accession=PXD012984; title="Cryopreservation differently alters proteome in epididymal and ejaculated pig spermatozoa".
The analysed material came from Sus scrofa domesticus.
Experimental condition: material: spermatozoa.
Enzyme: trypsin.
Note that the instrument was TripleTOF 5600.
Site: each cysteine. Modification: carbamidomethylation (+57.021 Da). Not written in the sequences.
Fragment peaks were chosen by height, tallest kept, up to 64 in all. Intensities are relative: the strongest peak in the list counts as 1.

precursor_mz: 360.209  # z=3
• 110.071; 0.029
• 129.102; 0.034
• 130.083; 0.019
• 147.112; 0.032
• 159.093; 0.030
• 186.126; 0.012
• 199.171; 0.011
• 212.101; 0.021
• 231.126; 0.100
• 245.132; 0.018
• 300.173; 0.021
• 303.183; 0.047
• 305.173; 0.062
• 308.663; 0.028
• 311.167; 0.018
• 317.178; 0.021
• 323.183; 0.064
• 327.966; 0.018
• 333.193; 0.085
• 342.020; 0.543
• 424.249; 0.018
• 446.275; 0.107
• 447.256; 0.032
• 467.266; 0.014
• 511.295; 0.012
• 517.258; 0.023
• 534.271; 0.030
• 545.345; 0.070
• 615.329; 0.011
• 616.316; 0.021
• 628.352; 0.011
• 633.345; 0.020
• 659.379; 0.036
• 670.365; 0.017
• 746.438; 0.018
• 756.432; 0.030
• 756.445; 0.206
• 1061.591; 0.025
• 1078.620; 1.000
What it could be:
- GKHPNVLWK - 0.99
PTMs: none
Explained intensity: 68%
Cleavages seen: 8 of 8
Observed mass: 1077.605 Da
Peak assignments:
immonium H 110.071
y1-H2O 129.102
y1 147.112
immonium W 159.093
b2 186.126
b3-H2O 305.173
b6-NH3²⁺ 308.663
b6²⁺ 317.178
b3 323.183
y2 333.193
y3 446.275
y7²⁺ 447.256
y8²⁺ 511.295
b5-NH3 517.258
b5 534.271
y4 545.345
b6-H2O 615.329
b6-NH3 616.316
b6 633.345
y5 659.379
b7 746.438
y6 756.445
precursor 1078.620